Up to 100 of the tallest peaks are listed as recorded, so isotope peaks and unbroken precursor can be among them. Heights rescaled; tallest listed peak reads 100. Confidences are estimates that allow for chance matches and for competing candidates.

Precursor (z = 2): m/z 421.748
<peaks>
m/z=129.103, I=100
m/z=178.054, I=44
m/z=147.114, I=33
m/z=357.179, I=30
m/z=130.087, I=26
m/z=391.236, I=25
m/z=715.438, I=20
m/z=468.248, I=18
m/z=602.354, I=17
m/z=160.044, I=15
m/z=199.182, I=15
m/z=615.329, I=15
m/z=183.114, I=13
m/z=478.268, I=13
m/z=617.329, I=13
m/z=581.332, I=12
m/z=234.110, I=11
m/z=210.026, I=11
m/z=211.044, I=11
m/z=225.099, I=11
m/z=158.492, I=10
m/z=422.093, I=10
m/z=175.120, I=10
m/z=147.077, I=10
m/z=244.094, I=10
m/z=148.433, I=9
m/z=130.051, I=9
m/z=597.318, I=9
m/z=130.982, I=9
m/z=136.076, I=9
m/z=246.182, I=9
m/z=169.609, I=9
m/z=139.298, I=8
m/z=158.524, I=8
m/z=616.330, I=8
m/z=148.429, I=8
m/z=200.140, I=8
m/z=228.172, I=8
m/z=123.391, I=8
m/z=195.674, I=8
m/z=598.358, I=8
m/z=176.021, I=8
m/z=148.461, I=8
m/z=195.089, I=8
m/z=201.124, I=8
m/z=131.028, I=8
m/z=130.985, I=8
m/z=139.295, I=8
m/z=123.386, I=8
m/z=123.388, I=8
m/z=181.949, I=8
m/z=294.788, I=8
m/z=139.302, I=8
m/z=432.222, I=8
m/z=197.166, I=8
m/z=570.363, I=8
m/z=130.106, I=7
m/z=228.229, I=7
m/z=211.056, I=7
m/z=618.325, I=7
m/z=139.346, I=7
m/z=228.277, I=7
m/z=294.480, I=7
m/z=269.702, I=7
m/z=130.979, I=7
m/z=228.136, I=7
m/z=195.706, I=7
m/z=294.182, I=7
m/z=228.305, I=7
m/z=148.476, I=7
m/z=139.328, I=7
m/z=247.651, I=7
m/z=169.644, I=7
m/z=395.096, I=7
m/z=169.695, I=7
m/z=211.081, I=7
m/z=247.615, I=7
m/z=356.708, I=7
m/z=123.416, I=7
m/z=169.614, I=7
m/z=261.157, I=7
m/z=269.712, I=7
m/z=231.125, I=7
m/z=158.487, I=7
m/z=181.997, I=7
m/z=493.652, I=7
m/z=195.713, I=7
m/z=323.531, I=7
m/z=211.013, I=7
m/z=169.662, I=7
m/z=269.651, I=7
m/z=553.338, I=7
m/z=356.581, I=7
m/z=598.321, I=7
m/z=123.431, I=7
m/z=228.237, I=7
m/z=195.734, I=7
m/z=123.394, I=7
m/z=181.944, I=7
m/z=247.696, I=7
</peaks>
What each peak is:
y1 147.114
y2 294.182
y3 391.236
y4 478.268
y5 615.329
b2 228.172
y1-18 129.103
y1-17 130.087
y4-17(2+) 231.125
y5-18 597.318
y1-18 13C 130.106
y5-18 13C 598.321
y5 13C 616.330
Peptide: VKHSPFK, probability 0.90
Modified residues: none
Monoisotopic mass: 841.4810 Da
Share of listed intensity explained: 25%
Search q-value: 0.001
Neutral mass: 841.481 Da

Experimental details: The sample is from Candidatus Kuenenia stuttgartensis. Recorded for this sample: run type: fraction series; strain: CSTR1; material: cell extract; extract: size exclusion fraction F18 (0.5 mL); fraction: F18. Protein cleavage by trypsin. Recorded with HCD fragmentation (instrument: Orbitrap Fusion).